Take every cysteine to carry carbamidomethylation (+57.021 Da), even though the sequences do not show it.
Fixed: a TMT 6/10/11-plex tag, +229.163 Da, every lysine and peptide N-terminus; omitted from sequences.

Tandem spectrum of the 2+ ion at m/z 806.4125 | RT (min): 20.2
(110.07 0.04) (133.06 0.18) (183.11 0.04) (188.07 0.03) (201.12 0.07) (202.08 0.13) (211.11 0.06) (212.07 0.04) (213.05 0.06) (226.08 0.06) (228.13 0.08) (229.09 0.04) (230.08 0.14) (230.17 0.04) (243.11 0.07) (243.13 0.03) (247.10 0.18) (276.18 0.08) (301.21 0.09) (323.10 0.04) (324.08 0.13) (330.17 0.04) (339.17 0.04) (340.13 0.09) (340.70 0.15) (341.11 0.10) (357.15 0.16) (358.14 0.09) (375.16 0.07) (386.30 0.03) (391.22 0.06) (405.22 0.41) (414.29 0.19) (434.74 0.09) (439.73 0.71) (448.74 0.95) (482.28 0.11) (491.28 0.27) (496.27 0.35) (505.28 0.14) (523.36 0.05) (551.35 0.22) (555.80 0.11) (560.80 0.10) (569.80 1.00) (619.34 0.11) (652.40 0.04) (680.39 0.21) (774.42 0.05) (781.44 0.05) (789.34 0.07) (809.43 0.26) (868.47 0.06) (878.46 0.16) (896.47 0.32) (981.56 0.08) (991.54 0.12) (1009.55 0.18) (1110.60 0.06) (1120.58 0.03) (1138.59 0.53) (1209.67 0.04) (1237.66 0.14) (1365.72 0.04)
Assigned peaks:
ion	m/z
y1 +N	133.06
y2 +N	247.10
y3 +Q	375.16
b1 +A	301.21
b2 +I	414.29
b3 +H	551.35
b4 +E	680.39
b5 +E	809.43
b6 +S	896.47
b6++	448.74
b7 +I	1009.55
b7++	505.28
b8 +E	1138.59
b8++	569.80
b9 +V	1237.66
b9++	619.34
b10 +Q	1365.72
y2-H2O	229.09
y2-NH3	230.08
y3-H2O	357.15
y3-NH3	358.14
b6-H2O	878.46
b6-H2O++	439.73
b7-H2O	991.54
b7-H2O++	496.27
b8-H2O	1120.58
b8-H2O++	560.80
a2	386.30
a3	523.36
a4	652.40
a5	781.44
a6	868.47
a7	981.56
a8	1110.60
a9	1209.67
int. SI-H2O	183.11
int. SI	201.12
int. VQ	228.13
int. QN	243.11
int. IE	243.13
int. ESI	330.17
imm(H)	110.07
whole tag	230.17
Hits: {"AIHEESIEVQNN": "almost certain"}
PTMs: only the fixed ones
Explained intensity: 78%
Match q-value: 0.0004
Neutral mass: 1610.810 Da
Cleavage: one end was not made by the enzyme
Order taken from the database: none

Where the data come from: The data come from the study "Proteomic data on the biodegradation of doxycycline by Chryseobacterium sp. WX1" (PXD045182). The biological material was derived from Chryseobacterium sp. P567. Recorded for this sample: strain: WX1; material: cells; time: 24 h; medium: doxycycline degradation medium. Protein cleavage by trypsin. The mass spectrometer used was Orbitrap Exploris 480, with HCD as the fragmentation method.